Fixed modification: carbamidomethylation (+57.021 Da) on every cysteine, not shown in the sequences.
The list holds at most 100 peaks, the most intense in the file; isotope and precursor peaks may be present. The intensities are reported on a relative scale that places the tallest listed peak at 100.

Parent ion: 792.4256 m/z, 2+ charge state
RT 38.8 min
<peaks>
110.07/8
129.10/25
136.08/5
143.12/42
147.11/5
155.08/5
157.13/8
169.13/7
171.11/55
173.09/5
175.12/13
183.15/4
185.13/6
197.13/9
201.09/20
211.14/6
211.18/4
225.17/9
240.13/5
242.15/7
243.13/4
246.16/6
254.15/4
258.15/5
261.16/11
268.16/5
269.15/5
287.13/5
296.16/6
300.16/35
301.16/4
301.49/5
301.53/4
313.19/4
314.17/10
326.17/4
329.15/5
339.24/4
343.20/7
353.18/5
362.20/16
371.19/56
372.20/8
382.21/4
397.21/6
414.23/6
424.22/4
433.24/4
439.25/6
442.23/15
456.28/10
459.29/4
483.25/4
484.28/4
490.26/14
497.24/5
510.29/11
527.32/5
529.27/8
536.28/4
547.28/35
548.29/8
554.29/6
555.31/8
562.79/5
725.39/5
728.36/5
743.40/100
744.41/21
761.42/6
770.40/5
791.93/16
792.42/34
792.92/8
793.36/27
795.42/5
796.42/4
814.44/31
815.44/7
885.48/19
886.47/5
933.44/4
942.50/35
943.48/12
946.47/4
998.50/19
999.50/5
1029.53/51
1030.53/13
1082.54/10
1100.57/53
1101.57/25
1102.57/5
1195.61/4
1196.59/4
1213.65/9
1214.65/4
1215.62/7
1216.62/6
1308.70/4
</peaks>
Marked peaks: 147.11 = y1, 261.16 = y3, 362.20 = y4, 433.24 = y5, 490.26 = y6, 547.28 = y7, 743.40 = y9, 814.44 = y10, 885.48 = y11, 942.50 = y12, 1029.53 = y13, 1100.57 = y14, 1213.65 = y15, 171.11 = b2, 300.16 = b3, 371.19 = b4, 484.28 = b5, 555.31 = b6, 770.40 = b9, 129.10 = y1-18, 725.39 = y9-18, 353.18 = b4-18, 143.12 = a2, 343.20 = a4, 456.28 = a5, 527.32 = a6, 792.42 = precursor^2, 155.08 = int AT-18, 157.13 = int AI-28, 169.13 = int PV-28, 173.09 = int AT, 185.13 = int AI, 197.13 = int PV, 201.09 = int EA, 240.13 = int AAP, 243.13 = int LE, 254.15 = int PVG, 268.16 = int APV, 287.13 = int ASGA, 296.16 = int LEA-18, 314.17 = int LEA, 382.21 = int PVGGA, 483.25 = int PVGGAT, 372.20 = b4 iso1, 744.41 = y9 iso1, 792.92 = precursor^2 iso1, 815.44 = y10 iso1, 1030.53 = y13 iso1, 1101.57 = y14 iso1, 1102.57 = y14 iso2, 1214.65 = y15 iso1
Match: GLEAIASGAAPVGGATGGK (0.99)
PTMs: none; Chemical formula: C67H114N20O24; Mass error: +3.3 ppm; Explained intensity: 73%; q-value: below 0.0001; Order taken from the database: G1-L2, P11-V12

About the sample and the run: Material from Streptomyces peucetius subsp. caesius was analysed. Digest: trypsin. Instrument: Q Exactive HF; fragmentation: HCD.